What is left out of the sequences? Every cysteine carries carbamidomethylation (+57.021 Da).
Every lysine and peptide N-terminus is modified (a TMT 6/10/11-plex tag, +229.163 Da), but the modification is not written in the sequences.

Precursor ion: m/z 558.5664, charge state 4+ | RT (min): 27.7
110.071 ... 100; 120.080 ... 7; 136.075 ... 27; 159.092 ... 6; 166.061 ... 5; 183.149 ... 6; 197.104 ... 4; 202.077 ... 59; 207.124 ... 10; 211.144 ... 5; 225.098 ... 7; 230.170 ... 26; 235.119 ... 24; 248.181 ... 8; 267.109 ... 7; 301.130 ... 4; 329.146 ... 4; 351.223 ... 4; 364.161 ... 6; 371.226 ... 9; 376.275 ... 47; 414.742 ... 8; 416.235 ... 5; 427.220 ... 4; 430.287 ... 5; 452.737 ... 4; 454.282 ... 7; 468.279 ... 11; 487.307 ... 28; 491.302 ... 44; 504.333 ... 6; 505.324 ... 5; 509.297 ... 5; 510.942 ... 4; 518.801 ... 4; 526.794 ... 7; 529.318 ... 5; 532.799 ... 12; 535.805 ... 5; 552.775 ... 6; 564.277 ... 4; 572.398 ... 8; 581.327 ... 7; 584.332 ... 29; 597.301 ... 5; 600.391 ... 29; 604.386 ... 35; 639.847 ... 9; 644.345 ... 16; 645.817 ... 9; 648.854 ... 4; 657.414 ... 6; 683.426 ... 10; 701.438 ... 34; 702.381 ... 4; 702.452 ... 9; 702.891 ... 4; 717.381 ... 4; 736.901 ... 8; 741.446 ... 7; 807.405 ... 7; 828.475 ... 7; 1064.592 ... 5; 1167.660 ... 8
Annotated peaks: {"110.071": "imm(H)", "183.149": "int(PL-CO)", "197.104": "int(SH-CO)", "207.124": "int(PH-CO)", "211.144": "int(PL)", "225.098": "int(SH)", "230.170": "cleaved tag", "235.119": "int(PH)", "267.109": "int(HE)", "364.161": "int(PHE)", "371.226": "y(4)++", "376.275": "y(1)", "414.742": "y(5)++", "427.220": "int(PLES)", "430.287": "b(2)", "468.279": "b(7)++", "487.307": "b(3)", "491.302": "y(2)", "510.942": "y(11)+++", "526.794": "y(7)-H2O++", "532.799": "b(8)++", "535.805": "y(7)++", "564.277": "int(PLESH)", "572.398": "a(4)", "581.327": "b(9)++", "584.332": "y(8)++", "600.391": "b(4)", "604.386": "y(3)", "639.847": "y(9)-H2O++", "648.854": "y(9)++", "683.426": "b(5)-H2O", "701.438": "b(5)", "717.381": "y(10)++", "736.901": "b(12)-H2O++", "741.446": "y(4)", "828.475": "y(5)", "1064.592": "b(8)", "1167.660": "y(8)"}
Suggested sequence: SIGLTPHEPLESHIDK
Confidence in the match: near certain
Modifications: only the fixed ones
Formula: C94[13C]8H165N23[15N]2O30
Calculated mass: 2230.2363 Da
Error: +0.1 ppm
Matched intensity: 72%
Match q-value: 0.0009
Measured neutral mass: 2230.236 Da
Order not fixed by the main ion series: S1-I2, L10-E11

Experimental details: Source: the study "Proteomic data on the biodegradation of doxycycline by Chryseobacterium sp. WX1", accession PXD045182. Origin (species): Chryseobacterium sp. P567. Sample conditions: strain: WX1; material: cells; time: 24 h; medium: doxycycline degradation medium. Digestion of the proteins employed trypsin. For these measurements the instrument was Orbitrap Exploris 480 and fragmentation was done by HCD.